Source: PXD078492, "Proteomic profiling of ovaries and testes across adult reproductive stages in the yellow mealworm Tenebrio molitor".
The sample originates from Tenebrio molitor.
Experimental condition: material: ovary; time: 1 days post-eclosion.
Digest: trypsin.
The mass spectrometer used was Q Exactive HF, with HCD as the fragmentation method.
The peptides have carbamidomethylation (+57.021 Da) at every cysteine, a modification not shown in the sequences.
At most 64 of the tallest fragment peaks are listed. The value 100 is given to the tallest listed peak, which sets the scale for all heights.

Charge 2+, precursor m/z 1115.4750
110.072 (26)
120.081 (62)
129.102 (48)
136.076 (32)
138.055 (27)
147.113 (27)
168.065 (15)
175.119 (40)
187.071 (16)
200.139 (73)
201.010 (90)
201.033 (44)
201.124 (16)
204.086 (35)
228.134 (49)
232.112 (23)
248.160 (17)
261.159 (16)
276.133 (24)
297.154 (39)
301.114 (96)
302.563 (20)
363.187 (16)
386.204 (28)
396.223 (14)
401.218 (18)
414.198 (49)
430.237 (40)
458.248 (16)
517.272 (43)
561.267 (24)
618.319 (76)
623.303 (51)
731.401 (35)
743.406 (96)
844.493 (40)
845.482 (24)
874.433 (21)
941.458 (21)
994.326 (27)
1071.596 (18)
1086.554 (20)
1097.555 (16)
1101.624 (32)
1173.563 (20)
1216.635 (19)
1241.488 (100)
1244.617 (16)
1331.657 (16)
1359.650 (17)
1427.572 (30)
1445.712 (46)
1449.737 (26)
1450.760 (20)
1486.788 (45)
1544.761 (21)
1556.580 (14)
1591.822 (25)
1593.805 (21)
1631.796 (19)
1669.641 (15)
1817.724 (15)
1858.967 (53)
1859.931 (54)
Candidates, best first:
1) DANIFLEGEPCSNCPYDTK: 99%
Formula: C94H140N24O35S2
Precursor error: +0.0 ppm
Share of listed intensity explained: 26%
Backbone bonds with an ion: 9 of 18
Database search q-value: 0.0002
Protein's organism: Tenebrio molitor
Order not fixed by the main ion series: D1-A2, L6-E9, P10-C14, P15-Y16
Peak assignments:
110.072 (26) (?)
120.081 (62) (F immonium)
129.102 (48) (y1-18)
136.076 (32) (Y immonium)
138.055 (27) (?)
147.113 (27) (y1)
168.065 (15) (?)
175.119 (40) (?)
187.071 (16) (b2)
200.139 (73) (?)
201.010 (90) (?)
201.033 (44) (?)
201.124 (16) (?)
204.086 (35) (?)
228.134 (49) (?)
232.112 (23) (?)
248.160 (17) (y2)
261.159 (16) (?)
276.133 (24) (?)
297.154 (39) (?)
301.114 (96) (b3)
302.563 (20) (?)
363.187 (16) (y3)
386.204 (28) (a4)
396.223 (14) (?)
401.218 (18) (?)
414.198 (49) (b4)
430.237 (40) (?)
458.248 (16) (?)
517.272 (43) (?)
561.267 (24) (b5)
618.319 (76) (?)
623.303 (51) (y5)
731.401 (35) (?)
743.406 (96) (?)
844.493 (40) (?)
845.482 (24) (?)
874.433 (21) (?)
941.458 (21) (?)
994.326 (27) (?)
1071.596 (18) (?)
1086.554 (20) (?)
1097.555 (16) (?)
1101.624 (32) (?)
1173.563 (20) (?)
1216.635 (19) (?)
1241.488 (100) (y10)
1244.617 (16) (?)
1331.657 (16) (?)
1359.650 (17) (?)
1427.572 (30) (?)
1445.712 (46) (?)
1449.737 (26) (?)
1450.760 (20) (?)
1486.788 (45) (?)
1544.761 (21) (?)
1556.580 (14) (?)
1591.822 (25) (?)
1593.805 (21) (?)
1631.796 (19) (?)
1669.641 (15) (?)
1817.724 (15) (?)
1858.967 (53) (?)
1859.931 (54) (?)